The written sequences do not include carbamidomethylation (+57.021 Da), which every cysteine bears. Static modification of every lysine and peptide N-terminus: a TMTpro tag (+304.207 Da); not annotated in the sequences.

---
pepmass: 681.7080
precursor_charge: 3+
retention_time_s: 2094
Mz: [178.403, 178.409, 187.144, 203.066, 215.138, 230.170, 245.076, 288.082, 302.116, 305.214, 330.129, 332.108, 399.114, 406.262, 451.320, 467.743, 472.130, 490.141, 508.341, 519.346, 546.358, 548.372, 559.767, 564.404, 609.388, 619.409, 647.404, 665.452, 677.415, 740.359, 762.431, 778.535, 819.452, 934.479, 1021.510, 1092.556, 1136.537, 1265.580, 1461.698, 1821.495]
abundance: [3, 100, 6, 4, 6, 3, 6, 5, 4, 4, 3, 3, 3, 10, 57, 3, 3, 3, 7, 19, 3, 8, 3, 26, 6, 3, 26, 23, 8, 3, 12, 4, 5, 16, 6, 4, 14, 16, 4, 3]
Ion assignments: {"y1": 451.320, "y2": 564.404, "y3": 665.452, "y4": 778.535, "b1": 406.262, "b2": 519.346, "b3": 647.404, "b4": 762.431, "b5": 819.452, "b6": 934.479, "b7": 1021.510, "b8": 1136.537, "b9": 1265.580, "b11-H2O": 1461.698, "a3": 619.409, "int. LT-CO": 187.144, "int. DS": 203.066, "int. LT": 215.138, "int. DE": 245.076, "int. DGD": 288.082, "int. SDE": 332.108, "intact tag": 305.214}
First choice: TIQDGDSDELTIK - almost certain, 99%
Modified residues: only the fixed ones; Molecular formula: C75[13C]14H149N17[15N]4O32; Calculated mass: 2042.1029 Da; Precursor mass error: -0.3 ppm; Backbone bonds with an ion: 12 of 12; From protein: Lysine-specific demethylase 3A (KDM3A, Q9Y4C1); Location: 1149-1161; Taxon: Homo sapiens; Precursor neutral mass: 2042.102 Da; Residues the ladder does not order: none

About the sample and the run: The material is from Homo sapiens. Sample details: strain: HCT116; material: cell lysate; extract: soluble fraction after 48-58 °C heat gradient; multiplexed treatments: water control, O-acetyl-ADP-ribose, ADP-ribose, nicotinamide, NAD, AMP (1 mM each). The proteins underwent trypsin digestion. Fragmentation by HCD; spectra measured on Orbitrap Fusion Lumos.